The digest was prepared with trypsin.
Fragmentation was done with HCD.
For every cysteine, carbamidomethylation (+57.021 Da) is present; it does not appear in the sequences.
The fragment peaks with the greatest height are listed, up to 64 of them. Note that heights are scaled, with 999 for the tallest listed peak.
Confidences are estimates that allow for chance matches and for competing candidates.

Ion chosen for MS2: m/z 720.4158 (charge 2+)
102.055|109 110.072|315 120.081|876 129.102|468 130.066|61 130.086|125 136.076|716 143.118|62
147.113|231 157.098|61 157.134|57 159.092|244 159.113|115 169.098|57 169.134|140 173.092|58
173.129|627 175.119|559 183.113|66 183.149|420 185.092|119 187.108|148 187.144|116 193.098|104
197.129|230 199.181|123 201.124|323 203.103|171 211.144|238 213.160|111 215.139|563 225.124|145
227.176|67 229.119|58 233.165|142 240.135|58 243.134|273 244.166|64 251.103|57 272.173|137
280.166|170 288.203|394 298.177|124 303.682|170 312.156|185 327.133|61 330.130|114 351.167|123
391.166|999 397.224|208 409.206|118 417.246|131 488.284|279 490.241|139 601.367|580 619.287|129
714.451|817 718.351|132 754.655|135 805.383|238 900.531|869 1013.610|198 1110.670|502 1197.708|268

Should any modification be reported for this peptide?
No, none to report.

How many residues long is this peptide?
Peptide length = 12 residues.

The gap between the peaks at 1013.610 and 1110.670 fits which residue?
Between the peaks lies a gap of 97.060, matching proline (P), for which the residue mass is 97.053.

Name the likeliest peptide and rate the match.
* ELSPLWLLAELR: 99%

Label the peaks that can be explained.
| m/z | ion |
|---|---|
| 102.055 | a1 |
| 159.092 | immonium W |
| 175.119 | y1 |
| 215.139 | a2 |
| 225.124 | b2-18 |
| 243.134 | b2 |
| 280.166 | LSP-18 internal |
| 288.203 | y2 |
| 298.177 | LSP internal |
| 312.156 | b3-18 |
| 397.224 | PLW internal |
| 409.206 | b4-18 |
| 417.246 | y3 |
| 488.284 | y4 |
| 601.367 | y5 |
| 714.451 | y6 |
| 900.531 | y7 |
| 1013.610 | y8 |
| 1110.670 | y9 |
| 1197.708 | y10 |

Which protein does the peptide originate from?
Serine/threonine-protein kinase 11-interacting protein (STK11IP, Q8N1F8, Homo sapiens), residues 271 to 282.

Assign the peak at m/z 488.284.
m/z 488.284 is due to y4, that is, the last 4 residues (AELR), charge 1+.

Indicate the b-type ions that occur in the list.
b2.

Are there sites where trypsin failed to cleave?
No missed cleavages.